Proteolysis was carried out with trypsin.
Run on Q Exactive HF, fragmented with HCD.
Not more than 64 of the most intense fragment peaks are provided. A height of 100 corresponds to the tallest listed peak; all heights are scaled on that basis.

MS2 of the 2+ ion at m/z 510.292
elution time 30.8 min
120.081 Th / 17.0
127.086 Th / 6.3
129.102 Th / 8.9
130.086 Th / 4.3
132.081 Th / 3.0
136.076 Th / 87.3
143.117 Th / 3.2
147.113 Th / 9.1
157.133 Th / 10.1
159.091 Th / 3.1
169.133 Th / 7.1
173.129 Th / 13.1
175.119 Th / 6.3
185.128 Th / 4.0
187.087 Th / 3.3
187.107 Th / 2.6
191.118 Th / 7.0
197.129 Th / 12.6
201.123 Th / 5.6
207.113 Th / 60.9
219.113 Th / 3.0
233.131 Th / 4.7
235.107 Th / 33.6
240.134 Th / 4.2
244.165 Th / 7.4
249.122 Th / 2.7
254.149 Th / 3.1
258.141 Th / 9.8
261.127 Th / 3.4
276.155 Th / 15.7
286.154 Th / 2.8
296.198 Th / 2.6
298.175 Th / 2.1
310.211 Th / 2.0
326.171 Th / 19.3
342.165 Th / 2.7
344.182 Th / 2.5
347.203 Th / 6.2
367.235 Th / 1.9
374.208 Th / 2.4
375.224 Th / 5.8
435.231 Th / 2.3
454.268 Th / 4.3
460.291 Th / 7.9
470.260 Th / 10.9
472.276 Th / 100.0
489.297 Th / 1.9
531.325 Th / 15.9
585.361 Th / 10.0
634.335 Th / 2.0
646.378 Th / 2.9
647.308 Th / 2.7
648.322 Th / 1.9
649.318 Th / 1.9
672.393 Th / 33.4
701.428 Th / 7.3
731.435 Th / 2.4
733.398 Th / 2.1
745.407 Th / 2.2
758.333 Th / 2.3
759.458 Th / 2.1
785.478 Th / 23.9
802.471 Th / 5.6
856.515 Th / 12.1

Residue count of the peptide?
9 residues.

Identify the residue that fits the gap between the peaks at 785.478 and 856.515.
Difference 71.037, in line with alanine (A) (residue mass 71.037).

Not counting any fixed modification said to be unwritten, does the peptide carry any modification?
No modifications to list.

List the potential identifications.
YAISIPVEK (0.99)

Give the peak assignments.
y1-H2O 129.102, y1-NH3 130.086, Y immonium 136.076, y1 147.113, int AI-CO 157.133, int PV-CO 169.133, int IS-CO 173.129, int AI 185.128, int PV 197.129, int IS 201.123, a2 207.113, b2 235.107, y2 276.155, int SIP 298.175, int IPV 310.211, int PVE 326.171, y3 375.224, y4-H2O 454.268, y4 472.276, y5 585.361, y6 672.393, y7 785.478, y8 856.515

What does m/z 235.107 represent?
The annotation at m/z 235.107 is b2, which stands for the first 2 residues (YA), charge 1+.

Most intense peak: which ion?
The identity of the m/z 472.276 peak is y4: the last 4 residues (PVEK), charge 1+.